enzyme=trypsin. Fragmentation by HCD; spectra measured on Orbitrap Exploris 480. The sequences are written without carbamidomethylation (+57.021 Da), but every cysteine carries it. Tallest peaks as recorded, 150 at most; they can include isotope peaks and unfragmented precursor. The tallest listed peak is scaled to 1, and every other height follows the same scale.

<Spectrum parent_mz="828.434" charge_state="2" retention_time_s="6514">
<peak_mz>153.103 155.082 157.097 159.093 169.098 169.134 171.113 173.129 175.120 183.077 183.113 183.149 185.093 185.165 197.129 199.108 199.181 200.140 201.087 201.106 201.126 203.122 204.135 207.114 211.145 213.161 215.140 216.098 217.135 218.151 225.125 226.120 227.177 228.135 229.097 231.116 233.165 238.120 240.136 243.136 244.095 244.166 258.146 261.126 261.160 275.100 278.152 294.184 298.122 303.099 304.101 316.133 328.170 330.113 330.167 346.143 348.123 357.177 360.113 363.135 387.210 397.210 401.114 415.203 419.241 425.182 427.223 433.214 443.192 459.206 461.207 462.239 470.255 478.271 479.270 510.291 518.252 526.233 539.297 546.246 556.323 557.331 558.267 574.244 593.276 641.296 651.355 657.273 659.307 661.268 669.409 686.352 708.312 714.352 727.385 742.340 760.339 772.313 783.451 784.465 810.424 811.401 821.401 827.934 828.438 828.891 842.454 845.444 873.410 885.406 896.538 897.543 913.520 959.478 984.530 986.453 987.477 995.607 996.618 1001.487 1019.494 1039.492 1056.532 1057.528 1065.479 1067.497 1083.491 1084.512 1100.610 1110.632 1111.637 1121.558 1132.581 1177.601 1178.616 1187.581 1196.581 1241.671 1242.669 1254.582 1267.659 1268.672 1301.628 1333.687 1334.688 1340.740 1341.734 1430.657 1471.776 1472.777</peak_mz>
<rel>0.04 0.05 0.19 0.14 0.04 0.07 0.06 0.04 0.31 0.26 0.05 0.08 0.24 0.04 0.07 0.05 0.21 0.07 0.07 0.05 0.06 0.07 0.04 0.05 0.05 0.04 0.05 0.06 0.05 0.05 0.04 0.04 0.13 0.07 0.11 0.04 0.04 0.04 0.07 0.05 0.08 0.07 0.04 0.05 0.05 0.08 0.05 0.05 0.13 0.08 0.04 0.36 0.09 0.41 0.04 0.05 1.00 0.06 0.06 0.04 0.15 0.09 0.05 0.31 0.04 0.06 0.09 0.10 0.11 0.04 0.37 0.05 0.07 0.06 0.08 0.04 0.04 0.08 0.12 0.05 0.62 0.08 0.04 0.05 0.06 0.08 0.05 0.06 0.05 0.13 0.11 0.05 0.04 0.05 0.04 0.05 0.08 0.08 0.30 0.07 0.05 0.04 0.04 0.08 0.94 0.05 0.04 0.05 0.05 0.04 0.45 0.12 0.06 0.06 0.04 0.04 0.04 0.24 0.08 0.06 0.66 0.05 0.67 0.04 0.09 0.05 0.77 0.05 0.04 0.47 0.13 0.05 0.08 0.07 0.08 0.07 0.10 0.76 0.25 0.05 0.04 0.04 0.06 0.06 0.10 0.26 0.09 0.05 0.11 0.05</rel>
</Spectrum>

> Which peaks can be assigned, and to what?
* 175.120 = y1 +R
* 556.323 = y5
* 669.409 = y6 +I
* 783.451 = y7 +N
* 896.538 = y8 +L
* 995.607 = y9 +V
* 1110.632 = y10 +D
* 1241.671 = y11 +M
* 1340.740 = y12 +V
* 1471.776 = y13 +M
* 185.093 = b2 +SP
* 316.133 = b3 +M
* 415.203 = b4 +V
* 546.246 = b5 +M
* 661.268 = b6 +D
* 760.339 = b7 +V
* 987.477 = b9 +LN
* 539.297 = y5-NH3
* 727.385 = y13-H2O^2+
* 298.122 = b3-H2O
* 157.097 = a2
* 387.210 = a4
* 518.252 = a5
* 959.478 = a9
* 828.438 = prec^2+
* 328.170 = internal-PMV
* 346.143 = internal-VMD
* 557.331 = y5 isotope
* 897.543 = y8 isotope
* 996.618 = y9 isotope
* 1111.637 = y10 isotope
* 1242.669 = y11 isotope
* 1341.734 = y12 isotope
* 1472.777 = y13 isotope

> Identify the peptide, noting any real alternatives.
SPMVMDVLNIPGVQR, probability 0.99

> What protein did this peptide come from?
Dynein heavy chain, cytoplasmic (A0A8R2M4E9), residues 1585 to 1599 (not unique: other genes encoding it, 4).

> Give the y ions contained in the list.
y1, y5, y6, y7, y8, y9, y10, y11, y12 and y13.